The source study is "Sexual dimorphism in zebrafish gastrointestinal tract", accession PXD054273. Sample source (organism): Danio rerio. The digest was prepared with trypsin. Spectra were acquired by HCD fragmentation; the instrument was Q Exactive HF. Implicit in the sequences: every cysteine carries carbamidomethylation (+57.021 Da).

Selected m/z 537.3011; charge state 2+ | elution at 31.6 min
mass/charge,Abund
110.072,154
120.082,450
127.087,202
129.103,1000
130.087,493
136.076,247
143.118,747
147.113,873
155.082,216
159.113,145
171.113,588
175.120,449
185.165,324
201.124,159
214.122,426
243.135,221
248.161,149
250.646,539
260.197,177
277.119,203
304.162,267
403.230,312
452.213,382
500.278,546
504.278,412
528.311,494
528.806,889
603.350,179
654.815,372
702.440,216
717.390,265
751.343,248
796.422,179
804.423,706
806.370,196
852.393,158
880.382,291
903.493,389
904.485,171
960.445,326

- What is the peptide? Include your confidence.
  GIVSNVTEVR - 99%

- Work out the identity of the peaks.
  175.120: y1 +R | 403.230: y3 +EV | 504.278: y4 +T | 603.350: y5 +V | 717.390: y6 +N | 804.423: y7 +S | 903.493: y8 +V | 171.113: b2 +GI | 500.278: y9-NH3++ | 143.118: a2

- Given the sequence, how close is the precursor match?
  Expected m/z 537.3011; deviation 0.0 ppm.

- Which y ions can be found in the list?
  y1, y3, y4, y5, y6, y7 and y8.

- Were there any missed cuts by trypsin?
  Missed sites: 0.